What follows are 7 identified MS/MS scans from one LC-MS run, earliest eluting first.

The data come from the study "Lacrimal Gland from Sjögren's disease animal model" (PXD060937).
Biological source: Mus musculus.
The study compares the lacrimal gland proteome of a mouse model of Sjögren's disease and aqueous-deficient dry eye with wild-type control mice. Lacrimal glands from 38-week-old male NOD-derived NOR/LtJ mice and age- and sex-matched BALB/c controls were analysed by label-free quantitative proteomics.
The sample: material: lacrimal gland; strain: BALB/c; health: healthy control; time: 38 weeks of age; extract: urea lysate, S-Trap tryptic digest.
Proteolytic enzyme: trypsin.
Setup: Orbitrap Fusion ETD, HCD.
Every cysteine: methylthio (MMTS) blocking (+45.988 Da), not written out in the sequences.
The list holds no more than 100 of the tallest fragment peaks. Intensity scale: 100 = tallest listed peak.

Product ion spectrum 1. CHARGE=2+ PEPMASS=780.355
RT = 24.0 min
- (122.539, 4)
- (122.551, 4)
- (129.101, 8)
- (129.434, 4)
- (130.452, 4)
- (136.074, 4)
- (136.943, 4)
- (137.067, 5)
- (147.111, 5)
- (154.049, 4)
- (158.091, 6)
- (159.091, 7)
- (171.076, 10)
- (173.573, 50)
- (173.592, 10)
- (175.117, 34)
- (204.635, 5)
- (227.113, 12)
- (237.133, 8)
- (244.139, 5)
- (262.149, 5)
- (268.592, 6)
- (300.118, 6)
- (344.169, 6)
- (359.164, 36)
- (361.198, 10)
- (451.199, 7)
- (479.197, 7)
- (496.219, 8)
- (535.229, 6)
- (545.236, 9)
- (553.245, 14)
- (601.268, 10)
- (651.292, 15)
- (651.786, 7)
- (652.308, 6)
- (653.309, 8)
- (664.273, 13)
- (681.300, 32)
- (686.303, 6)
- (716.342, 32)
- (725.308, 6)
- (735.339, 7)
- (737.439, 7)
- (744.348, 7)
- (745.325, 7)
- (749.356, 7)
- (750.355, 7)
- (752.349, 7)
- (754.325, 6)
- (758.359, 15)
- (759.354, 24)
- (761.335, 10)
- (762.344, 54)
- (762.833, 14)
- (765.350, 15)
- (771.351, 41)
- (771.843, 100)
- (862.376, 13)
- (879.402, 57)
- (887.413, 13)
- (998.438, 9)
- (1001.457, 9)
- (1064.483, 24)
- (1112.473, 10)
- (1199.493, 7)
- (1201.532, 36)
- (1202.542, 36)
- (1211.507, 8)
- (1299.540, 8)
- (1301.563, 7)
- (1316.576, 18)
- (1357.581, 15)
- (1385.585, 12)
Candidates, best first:
#1 SRDHGQPGYNSWR, probability 0.99
Chemical formula: C66H94N24O21
Calculated mass: 1558.7025 Da
Matched intensity: 57%
Assignments: imm. Y 136.074; y1-NH3 158.091; imm. W 159.091; y1 175.117; b2-NH3 227.113; b2 244.139; y2-NH3 344.169; b3 359.164; y2 361.198; b4-NH3 479.197; b4 496.219; b5-H2O 535.229; y4-NH3 545.236; b5 553.245; y10²⁺ 601.268; a6 653.309; b6-NH3 664.273; b6 681.300; b7-NH3 761.335; precursor-H2O²⁺ 771.351; precursor-NH3²⁺ 771.843; y7-NH3 862.376; y7 879.402; b9 998.438; y9 1064.483; b10 1112.473; b11 1199.493; y10 1201.532; y10+i 1202.542; y11-NH3 1299.540; y11 1316.576; b12 1385.585

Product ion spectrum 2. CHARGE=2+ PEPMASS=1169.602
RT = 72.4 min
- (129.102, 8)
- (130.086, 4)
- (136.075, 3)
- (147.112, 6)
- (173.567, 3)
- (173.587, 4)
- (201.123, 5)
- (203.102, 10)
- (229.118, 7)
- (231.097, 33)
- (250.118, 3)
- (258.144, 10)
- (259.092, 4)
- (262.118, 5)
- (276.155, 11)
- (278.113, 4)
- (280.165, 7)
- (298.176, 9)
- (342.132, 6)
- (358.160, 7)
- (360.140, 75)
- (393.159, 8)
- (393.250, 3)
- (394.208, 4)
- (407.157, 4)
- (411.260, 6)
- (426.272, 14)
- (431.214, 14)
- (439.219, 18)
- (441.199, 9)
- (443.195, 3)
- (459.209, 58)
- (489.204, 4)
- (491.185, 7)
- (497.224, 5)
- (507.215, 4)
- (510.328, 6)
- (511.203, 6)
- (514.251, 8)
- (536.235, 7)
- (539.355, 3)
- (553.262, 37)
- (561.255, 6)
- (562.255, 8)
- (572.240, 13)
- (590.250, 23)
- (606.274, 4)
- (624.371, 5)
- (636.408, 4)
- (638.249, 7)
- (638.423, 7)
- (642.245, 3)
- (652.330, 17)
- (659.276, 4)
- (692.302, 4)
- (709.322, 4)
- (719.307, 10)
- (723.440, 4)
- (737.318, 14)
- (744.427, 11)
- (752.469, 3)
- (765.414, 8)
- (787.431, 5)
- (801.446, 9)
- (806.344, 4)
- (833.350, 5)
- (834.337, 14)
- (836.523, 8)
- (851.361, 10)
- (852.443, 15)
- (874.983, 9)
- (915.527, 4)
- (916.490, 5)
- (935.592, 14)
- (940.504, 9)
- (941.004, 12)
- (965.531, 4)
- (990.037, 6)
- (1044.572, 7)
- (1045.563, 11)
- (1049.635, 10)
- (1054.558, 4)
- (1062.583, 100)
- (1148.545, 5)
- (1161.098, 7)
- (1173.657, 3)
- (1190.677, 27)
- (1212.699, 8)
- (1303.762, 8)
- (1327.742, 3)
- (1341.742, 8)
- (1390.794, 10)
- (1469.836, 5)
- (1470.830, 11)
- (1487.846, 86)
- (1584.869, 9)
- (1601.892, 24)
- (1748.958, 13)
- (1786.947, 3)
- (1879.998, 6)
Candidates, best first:
#1 TEEVMFNPSLKPLSLVNYEK, probability 0.99
Chemical formula: C106H168N24O33S
Calculated mass: 2337.1926 Da
Matched intensity: 85%
Assignments: y1-H2O 129.102; y1-NH3 130.086; imm. Y 136.075; y1 147.112; internal SL 201.123; a2 203.102; internal EV 229.118; b2 231.097; internal NY-CO 250.118; y2-H2O 258.144; internal EE 259.092; internal FN 262.118; y2 276.155; internal NY 278.113; internal PSL-H2O 280.165; internal PSL 298.176; b3-H2O 342.132; internal EEV 358.160; b3 360.140; internal MFN 393.159; internal NYE 407.157; internal PLSL 411.260; internal PSLK 426.272; a4 431.214; y3 439.219; b4-H2O 441.199; b4 459.209; internal EEVM 489.204; internal PLSLV 510.328; y4-NH3 536.235; y4 553.262; a5 562.255; b5-H2O 572.240; b5 590.250; internal PLSLVN 624.371; internal PSLKPL 636.408; y5 652.330; a6 709.322; b6-H2O 719.307; b6 737.318; y13²⁺ 744.427; y6 765.414; y14²⁺ 801.446; b7-H2O 833.350; b7-NH3 834.337; b7 851.361; y7 852.443; y15²⁺ 874.983; y16²⁺ 940.504; y16²⁺+i 941.004; y8 965.531; y17²⁺ 990.037; y9-H2O 1044.572; y9-NH3 1045.563; y18²⁺ 1054.558; y9 1062.583; precursor-NH3²⁺ 1161.098; y10-NH3 1173.657; y10 1190.677; y11 1303.762; y12 1390.794; y13-H2O 1469.836; y13-NH3 1470.830; y13 1487.846; y14-NH3 1584.869; y14 1601.892; y15 1748.958; y16 1879.998

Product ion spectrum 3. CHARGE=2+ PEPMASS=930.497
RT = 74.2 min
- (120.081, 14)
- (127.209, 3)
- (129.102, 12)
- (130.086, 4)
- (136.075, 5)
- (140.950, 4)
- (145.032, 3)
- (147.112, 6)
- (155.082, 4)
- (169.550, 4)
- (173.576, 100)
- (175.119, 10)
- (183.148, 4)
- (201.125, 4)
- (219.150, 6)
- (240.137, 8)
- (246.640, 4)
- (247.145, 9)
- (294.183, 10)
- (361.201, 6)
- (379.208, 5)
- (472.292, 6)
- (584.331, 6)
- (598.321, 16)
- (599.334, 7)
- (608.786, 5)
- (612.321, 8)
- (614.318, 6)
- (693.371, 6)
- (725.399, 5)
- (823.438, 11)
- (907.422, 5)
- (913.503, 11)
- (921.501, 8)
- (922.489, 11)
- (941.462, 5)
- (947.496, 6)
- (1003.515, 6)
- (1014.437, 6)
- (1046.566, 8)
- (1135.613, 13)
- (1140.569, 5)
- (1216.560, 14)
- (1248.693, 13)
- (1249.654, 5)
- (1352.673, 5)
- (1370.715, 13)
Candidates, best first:
#1 VFVEHIDVLENSLAFK, probability 0.90
Chemical formula: C87H134N20O25
Calculated mass: 1858.9829 Da
Matched intensity: 26%
Assignments: imm. F 120.081; y1-H2O 129.102; y1-NH3 130.086; y1 147.112; a2 219.150; b2 247.145; y2 294.183; b5 612.321; y12²⁺ 693.371; b6 725.399; y8 921.501; y10 1135.613; y11 1248.693

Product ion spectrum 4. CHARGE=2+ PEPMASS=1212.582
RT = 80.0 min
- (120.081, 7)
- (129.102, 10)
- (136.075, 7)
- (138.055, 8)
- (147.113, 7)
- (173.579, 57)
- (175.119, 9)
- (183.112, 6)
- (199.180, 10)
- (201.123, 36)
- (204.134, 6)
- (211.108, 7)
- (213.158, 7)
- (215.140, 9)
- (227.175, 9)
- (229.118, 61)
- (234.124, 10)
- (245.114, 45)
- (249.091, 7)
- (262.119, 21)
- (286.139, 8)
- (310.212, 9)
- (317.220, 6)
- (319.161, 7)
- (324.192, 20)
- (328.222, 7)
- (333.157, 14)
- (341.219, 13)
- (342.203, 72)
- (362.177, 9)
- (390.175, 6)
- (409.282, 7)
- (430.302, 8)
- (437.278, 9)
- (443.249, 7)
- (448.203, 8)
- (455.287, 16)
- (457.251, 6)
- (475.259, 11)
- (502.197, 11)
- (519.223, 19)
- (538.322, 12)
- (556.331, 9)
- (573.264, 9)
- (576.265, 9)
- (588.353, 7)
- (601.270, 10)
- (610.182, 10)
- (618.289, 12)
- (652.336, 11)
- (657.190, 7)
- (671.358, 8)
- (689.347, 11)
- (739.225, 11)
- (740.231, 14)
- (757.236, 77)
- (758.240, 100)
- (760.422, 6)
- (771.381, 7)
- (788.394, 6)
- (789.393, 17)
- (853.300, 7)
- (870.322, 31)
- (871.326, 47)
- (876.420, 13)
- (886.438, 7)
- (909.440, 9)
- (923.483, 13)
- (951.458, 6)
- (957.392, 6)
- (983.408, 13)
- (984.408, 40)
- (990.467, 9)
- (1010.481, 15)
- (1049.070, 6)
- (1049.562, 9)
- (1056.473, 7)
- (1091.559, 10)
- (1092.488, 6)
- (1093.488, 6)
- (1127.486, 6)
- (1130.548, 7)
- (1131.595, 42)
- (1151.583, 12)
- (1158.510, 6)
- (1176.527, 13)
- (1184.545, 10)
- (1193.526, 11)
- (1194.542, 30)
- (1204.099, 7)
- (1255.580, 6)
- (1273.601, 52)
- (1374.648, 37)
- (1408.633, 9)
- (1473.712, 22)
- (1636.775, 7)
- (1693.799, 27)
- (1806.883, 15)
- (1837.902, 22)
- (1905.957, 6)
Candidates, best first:
#1 NFAGEVLGYVTPWNSHGYDVAK, probability 0.99
Chemical formula: C112H158N28O33
Calculated mass: 2423.1546 Da
Matched intensity: 33%
Assignments: imm. F 120.081; y1-H2O 129.102; imm. Y 136.075; y1 147.113; y2-NH3 201.123; a2 234.124; b2 262.119; internal GEV 286.139; y3 317.220; internal EVL-H2O 324.192; b3 333.157; internal EVL 342.203; b4 390.175; b5-NH3 502.197; b5 519.223; b6-NH3 601.270; b6 618.289; y6 652.336; b8 788.394; y7 789.393; y8 876.420; b9 951.458; y9 990.467; b11 1151.583; y11-H2O 1255.580; y11 1273.601; y12 1374.648; y13 1473.712; y14 1636.775; y15 1693.799; y16 1806.883; y17 1905.957

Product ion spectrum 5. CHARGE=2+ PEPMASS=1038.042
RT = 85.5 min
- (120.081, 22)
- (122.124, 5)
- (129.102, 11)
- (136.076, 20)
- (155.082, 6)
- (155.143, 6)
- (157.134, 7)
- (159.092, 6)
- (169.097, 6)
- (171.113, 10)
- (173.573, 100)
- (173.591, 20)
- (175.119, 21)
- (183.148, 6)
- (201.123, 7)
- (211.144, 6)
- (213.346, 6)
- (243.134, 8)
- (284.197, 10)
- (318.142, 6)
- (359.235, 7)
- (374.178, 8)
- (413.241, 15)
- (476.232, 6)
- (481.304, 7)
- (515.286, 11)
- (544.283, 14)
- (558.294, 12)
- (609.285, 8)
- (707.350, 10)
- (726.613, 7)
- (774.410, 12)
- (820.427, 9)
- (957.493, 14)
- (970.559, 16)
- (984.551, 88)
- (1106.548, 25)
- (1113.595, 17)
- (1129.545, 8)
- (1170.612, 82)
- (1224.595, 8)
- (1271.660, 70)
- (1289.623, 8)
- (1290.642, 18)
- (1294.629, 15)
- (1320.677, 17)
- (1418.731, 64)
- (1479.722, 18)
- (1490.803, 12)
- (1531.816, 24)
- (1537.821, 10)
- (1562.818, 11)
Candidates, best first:
#1 VALEMLFTGEPISAQEALR, probability 0.99
Chemical formula: C92H151N23O29S
Calculated mass: 2074.0769 Da
Matched intensity: 51%
Assignments: imm. F 120.081; b2 171.113; y1 175.119; internal PI-CO 183.148; internal IS 201.123; internal PI 211.144; internal LE 243.134; b3 284.197; internal LEM 374.178; b4 413.241; b5 544.283; y7 774.410; y9 984.551; y10 1113.595; y11 1170.612; y12 1271.660; y13 1418.731; y14 1531.816

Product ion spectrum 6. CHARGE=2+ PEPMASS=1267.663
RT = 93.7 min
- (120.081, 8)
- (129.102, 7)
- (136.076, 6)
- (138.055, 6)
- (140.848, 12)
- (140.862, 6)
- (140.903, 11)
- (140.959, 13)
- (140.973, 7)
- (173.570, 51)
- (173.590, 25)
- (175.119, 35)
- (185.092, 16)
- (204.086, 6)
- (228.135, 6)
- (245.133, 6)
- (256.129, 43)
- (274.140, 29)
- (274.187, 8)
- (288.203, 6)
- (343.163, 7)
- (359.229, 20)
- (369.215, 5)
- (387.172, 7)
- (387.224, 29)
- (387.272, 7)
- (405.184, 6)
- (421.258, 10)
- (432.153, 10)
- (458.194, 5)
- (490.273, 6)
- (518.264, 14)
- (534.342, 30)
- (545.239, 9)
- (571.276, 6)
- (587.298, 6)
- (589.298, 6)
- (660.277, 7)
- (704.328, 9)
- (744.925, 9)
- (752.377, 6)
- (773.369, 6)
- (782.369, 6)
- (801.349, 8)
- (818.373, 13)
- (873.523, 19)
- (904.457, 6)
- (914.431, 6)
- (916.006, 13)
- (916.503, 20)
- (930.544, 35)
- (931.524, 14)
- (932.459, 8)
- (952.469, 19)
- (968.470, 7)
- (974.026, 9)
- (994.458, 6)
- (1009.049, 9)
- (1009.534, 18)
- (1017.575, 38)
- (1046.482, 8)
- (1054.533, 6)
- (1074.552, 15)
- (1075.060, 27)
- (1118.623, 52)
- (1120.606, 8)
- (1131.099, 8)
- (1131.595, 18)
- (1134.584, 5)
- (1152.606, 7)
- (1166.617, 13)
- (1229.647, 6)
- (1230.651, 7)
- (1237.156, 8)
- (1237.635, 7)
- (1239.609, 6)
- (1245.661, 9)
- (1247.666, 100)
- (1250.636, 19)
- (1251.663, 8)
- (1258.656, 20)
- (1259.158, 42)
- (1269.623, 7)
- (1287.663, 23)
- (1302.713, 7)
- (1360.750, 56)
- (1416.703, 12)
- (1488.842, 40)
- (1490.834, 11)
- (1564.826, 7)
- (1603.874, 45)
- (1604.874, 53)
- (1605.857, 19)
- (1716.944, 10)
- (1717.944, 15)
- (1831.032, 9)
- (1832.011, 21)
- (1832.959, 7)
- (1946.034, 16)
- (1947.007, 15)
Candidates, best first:
#1 TTAIMADNIDKIETSGPLELFVR, probability 0.99
Chemical formula: C111H184N28O37S
Calculated mass: 2533.3098 Da
Matched intensity: 68%
Assignments: imm. F 120.081; y1 175.119; b2-H2O 185.092; internal NI 228.135; internal IM 245.133; b3-H2O 256.129; b3 274.140; y2 274.187; internal DNI 343.163; a4 359.229; b4-H2O 369.215; b4 387.224; y3 421.258; internal MADN 432.153; a5 490.273; b5 518.264; y4 534.342; b6 589.298; b7 704.328; y13²⁺ 744.925; b8-NH3 801.349; b8 818.373; y7 873.523; b9-NH3 914.431; y16²⁺ 916.006; y16²⁺+i 916.503; y8 930.544; y18²⁺ 1009.049; y9 1017.575; b10 1046.482; y19²⁺ 1074.552; y19²⁺+i 1075.060; y10 1118.623; y20²⁺ 1131.099; y20²⁺+i 1131.595; y21²⁺ 1166.617; y11-H2O 1229.647; y11-NH3 1230.651; y11 1247.666; precursor-H2O²⁺ 1258.656; precursor-NH3²⁺ 1259.158; b12 1287.663; y12 1360.750; b13 1416.703; y13 1488.842; y14 1603.874; y14+i 1604.874; y15 1716.944; y15+i 1717.944; y17 1946.034

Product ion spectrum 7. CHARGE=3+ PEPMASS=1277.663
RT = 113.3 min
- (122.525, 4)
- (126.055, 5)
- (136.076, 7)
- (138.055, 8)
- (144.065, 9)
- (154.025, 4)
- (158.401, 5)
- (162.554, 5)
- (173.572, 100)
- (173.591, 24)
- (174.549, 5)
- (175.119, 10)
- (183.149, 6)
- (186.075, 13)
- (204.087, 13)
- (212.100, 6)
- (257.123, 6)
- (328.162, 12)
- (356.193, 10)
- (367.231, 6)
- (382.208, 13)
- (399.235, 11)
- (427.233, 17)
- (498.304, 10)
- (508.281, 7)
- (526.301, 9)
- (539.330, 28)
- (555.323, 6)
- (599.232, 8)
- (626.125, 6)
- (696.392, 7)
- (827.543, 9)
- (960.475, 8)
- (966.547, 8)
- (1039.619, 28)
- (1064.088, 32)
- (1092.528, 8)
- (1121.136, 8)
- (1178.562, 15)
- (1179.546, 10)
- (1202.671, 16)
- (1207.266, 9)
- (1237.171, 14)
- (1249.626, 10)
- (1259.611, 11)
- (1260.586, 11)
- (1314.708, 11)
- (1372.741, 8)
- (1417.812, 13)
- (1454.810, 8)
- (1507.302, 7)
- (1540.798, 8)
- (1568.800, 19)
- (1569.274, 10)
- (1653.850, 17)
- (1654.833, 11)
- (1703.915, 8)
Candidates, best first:
#1 VAGAGAVGLGGDYDGVTMLPVGLEDVSKYPDLIAELLR, probability 0.90
Chemical formula: C171H276N42O55S
Calculated mass: 3829.9812 Da
Matched intensity: 31%
Assignments: imm. Y 136.076; y1 175.119; internal AGAG 257.123; b5 356.193; a6 399.235; b6 427.233; a7 498.304; b7-H2O 508.281; b7 526.301; b9 696.392; y7 827.543; y9 1039.619; y19²⁺ 1064.088; y10 1202.671; b15 1260.586; y24²⁺ 1314.708; y12 1417.812